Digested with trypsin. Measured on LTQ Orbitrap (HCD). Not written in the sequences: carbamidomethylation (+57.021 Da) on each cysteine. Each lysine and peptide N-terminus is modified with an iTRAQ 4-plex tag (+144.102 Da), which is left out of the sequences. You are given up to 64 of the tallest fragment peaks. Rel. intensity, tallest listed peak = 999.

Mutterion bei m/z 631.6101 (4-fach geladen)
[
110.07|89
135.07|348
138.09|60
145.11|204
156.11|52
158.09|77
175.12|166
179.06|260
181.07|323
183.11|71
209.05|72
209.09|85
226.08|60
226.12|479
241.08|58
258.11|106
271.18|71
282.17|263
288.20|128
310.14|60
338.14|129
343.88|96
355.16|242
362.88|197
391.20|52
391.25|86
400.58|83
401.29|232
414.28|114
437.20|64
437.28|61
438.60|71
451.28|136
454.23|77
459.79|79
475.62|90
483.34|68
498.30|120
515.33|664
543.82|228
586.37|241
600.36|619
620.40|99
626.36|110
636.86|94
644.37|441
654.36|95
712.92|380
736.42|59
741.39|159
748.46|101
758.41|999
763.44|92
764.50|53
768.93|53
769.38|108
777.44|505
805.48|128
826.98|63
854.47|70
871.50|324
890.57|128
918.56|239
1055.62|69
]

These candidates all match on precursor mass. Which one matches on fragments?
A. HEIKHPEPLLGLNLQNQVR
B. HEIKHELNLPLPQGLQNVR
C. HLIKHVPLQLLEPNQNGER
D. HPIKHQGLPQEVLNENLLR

D; HPIKHQGLPQEVLNENLLR.

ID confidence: very high
Peak annotations: y1 at 175.12, y2 at 288.20, y3 at 401.29, y4 at 515.33, y5 at 644.37, y6 at 758.41, y7 at 871.50, b1 at 282.17, b4 at 764.50, b5 2+ at 451.28, b6 3+ at 343.88, b7 2+ at 543.82, b7 3+ at 362.88, b8 2+ at 600.36, b8 3+ at 400.58, b10 2+ at 712.92, b10 3+ at 475.62, b11 2+ at 777.44, b12 2+ at 826.98, y1-NH3 at 158.09, y2-NH3 at 271.18, y4-NH3 at 498.30, y5-H2O at 626.36, y6-NH3 at 741.39, y7-NH3 at 854.47, y11-NH3 2+ at 654.36, b11-NH3 2+ at 768.93, internal-PQ at 226.12, internal-QE at 258.11, internal-PQE at 355.16, internal-PQEV at 454.23, internal-PIK at 483.34, internal-PIKH at 620.40, internal-PIKHQ at 748.46, internal-PIKHQG at 805.48, imm(H) at 110.07